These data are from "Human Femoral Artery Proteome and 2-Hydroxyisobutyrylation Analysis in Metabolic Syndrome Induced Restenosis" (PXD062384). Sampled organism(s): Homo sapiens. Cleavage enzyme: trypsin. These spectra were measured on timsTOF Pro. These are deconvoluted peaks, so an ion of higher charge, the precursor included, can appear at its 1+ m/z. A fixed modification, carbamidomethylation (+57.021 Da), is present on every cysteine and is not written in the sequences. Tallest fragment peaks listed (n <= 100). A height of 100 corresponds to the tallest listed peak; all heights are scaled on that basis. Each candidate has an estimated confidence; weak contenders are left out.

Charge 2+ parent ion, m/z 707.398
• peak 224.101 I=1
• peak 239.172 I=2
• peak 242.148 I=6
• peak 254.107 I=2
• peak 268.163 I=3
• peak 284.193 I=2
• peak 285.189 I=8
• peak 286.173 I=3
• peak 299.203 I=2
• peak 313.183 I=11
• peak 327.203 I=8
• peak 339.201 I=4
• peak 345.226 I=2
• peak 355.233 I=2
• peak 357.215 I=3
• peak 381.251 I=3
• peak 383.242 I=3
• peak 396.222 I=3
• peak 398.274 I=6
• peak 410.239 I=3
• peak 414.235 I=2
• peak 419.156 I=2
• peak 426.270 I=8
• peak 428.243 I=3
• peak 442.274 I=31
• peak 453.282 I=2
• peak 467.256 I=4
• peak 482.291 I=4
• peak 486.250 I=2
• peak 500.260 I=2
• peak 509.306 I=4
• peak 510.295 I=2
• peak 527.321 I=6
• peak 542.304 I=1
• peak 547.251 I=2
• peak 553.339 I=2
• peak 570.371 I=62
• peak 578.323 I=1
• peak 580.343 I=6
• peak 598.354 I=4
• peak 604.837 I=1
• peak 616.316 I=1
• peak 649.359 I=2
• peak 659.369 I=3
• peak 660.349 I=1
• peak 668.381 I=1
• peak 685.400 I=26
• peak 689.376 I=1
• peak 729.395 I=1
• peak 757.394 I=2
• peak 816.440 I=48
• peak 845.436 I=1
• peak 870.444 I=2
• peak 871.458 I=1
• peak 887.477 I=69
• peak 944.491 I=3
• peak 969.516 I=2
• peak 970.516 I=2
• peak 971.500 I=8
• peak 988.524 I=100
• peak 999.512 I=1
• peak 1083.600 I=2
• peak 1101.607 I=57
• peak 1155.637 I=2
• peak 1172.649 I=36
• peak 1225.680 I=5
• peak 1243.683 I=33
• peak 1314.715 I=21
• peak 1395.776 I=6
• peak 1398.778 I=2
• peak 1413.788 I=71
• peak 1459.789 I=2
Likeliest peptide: VAAALTAMDKPLGR
How sure: 0.99
Formula: C61H108N18O18S; Protein: Thymidine phosphorylase (TYMP, P19971); Residues: 266-279; Organism: Homo sapiens; Residues the ladder does not order: L12-R14
Peak labels: b(3) (242.148), PLG internal (268.163), a(4) (285.189), b(4) (313.183), AAAL internal (327.203), y(3) (345.226), AALT internal (357.215), a(5) (398.274), TAMD internal (419.156), b(5) (426.270), y(4) (442.274), y(9)-NH3²⁺ (486.250), b(6)-H2O (509.306), b(6) (527.321), y(10)-H2O²⁺ (542.304), y(5)-NH3 (553.339), y(5) (570.371), b(7)-H2O (580.343), b(7) (598.354), y(6)-NH3 (668.381), y(6) (685.400), b(8) (729.395), y(7) (816.440), y(8)-NH3 (870.444), y(8) (887.477), y(9)-H2O (970.516), y(9)-NH3 (971.500), y(9) (988.524), y(10)-H2O (1083.600), y(10) (1101.607), y(11) (1172.649), y(12)-H2O (1225.680), y(12) (1243.683), y(13) (1314.715), p (1413.788)